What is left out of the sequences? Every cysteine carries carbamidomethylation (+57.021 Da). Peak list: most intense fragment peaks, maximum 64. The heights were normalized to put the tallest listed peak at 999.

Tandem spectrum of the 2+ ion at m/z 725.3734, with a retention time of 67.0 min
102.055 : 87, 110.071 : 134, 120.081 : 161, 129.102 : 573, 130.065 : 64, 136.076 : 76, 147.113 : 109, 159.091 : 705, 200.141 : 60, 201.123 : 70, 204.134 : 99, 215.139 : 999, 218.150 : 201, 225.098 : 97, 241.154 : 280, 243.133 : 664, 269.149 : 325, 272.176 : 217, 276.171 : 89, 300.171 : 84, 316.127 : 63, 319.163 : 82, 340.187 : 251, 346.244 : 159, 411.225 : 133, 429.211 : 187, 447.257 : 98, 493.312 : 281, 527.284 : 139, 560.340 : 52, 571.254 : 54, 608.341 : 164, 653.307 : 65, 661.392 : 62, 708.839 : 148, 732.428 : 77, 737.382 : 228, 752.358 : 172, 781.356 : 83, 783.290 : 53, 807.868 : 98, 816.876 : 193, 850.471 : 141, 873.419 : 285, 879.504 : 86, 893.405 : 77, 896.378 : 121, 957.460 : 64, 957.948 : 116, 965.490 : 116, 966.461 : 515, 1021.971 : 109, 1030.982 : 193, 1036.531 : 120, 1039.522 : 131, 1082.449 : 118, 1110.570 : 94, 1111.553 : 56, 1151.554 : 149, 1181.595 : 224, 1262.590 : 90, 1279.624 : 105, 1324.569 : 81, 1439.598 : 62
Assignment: (+26)-IEAACFATIKDGK, 85%
Theoretical neutral mass: 1448.7334 Da; Precursor error: -0.8 ppm; Matched intensity: 27%; Bond coverage: 11 of 12; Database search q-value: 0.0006; From protein: Isocitrate dehydrogenase [NAD] subunit alpha, mitochondrial (Idh3a, Q9D6R2); Residues: 327-339; Protein's organism: Mus musculus; Neutral mass: 1448.732 Da; Order taken from the database: I1-E2
Interpreted peaks: y1 at 147.113, y2 at 204.134, y3 at 319.163, y4 at 447.257, y5 at 560.340, y6 at 661.392, y7 at 732.428, y8 at 879.504, y9 at 1039.522, y10 at 1110.570, y11 at 1181.595, b2 at 269.149, b3 at 340.187, b4 at 411.225, b5 at 571.254, y1-H2O at 129.102, a2 at 241.154, immonium E at 102.055, immonium F at 120.081

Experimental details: The sample was taken from Mus musculus. Sample details: strain: C57BL/6; material: jejunum enterocytes. Digestion was done with trypsin. The spectra were recorded with HCD fragmentation.